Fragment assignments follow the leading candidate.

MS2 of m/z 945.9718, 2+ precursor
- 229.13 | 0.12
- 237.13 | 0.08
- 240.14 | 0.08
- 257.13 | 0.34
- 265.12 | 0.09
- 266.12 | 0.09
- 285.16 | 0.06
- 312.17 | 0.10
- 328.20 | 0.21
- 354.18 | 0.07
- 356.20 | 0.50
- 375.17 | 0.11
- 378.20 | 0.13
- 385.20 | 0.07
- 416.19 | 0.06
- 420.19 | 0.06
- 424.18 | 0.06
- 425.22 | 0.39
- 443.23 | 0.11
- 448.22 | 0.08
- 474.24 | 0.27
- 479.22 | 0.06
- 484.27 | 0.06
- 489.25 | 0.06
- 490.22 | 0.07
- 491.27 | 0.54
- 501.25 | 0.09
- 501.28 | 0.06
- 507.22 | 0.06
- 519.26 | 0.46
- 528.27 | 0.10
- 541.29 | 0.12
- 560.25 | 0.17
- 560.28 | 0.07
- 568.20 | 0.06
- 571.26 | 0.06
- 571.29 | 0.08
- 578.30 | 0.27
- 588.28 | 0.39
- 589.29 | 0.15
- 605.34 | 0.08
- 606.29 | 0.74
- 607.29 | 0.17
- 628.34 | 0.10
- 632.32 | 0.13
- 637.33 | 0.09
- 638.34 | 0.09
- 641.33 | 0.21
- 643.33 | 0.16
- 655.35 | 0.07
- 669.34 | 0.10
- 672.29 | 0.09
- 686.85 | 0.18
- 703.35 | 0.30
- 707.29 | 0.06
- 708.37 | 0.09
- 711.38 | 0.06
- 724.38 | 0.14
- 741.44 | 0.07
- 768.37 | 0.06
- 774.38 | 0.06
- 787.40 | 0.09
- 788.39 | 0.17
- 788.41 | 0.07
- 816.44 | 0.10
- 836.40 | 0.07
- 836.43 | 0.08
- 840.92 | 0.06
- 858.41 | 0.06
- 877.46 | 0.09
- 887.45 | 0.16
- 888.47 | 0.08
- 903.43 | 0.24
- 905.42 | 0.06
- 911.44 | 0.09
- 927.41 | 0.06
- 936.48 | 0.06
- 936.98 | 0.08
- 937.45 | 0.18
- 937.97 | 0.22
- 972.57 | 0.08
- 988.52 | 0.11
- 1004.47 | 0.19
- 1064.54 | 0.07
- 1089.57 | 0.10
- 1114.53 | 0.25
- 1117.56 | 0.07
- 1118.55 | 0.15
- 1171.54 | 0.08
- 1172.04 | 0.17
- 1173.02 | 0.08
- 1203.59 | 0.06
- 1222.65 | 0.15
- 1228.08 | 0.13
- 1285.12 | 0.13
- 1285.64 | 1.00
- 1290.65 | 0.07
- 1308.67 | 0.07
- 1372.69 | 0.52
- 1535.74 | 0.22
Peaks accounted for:
  641.33 y5
  788.41 y6
  903.43 y7
  1004.47 y8
  1117.56 y9
  1285.64 y11
  643.33 y11^2+
  1372.69 y12
  686.85 y12^2+
  1535.74 y13
  768.37 y13^2+
  257.13 b4
  356.20 b5
  519.26 b6
  606.29 b7
  703.35 b8
  774.38 b9
  887.45 b10
  988.52 b11
  501.25 b6-H2O
  588.28 b7-H2O
  229.13 a4
  328.20 a5
  491.27 a6
  578.30 a7
  936.98 precursor-H2O^2+
  937.45 precursor-NH3^2+
  285.16 internal-GGAV
Leading candidate: AGGAVYSPALTDFTFM(ox)VK (confidence 99%)
Mods: oxidation on M16
Formula: C87H131N19O26S
Calculated mass: 1889.9233 Da
Precursor error: +3.0 ppm
Intensity explained: 51%
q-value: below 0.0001
Protein's organism: Homo sapiens
Neutral mass: 1889.929 Da

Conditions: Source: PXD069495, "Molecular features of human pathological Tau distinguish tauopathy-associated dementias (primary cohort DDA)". Organism(s): Homo sapiens. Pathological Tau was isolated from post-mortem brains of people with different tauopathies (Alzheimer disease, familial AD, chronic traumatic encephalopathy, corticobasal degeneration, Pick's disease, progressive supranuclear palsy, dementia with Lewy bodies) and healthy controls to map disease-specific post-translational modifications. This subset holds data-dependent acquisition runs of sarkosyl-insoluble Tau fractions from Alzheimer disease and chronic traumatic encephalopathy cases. Sample conditions: material: cerebral cortex; clinical group: chronic traumatic encephalopathy; extract: sarkosyl-insoluble fraction. Digestion was done with trypsin. Measured on timsTOF Pro.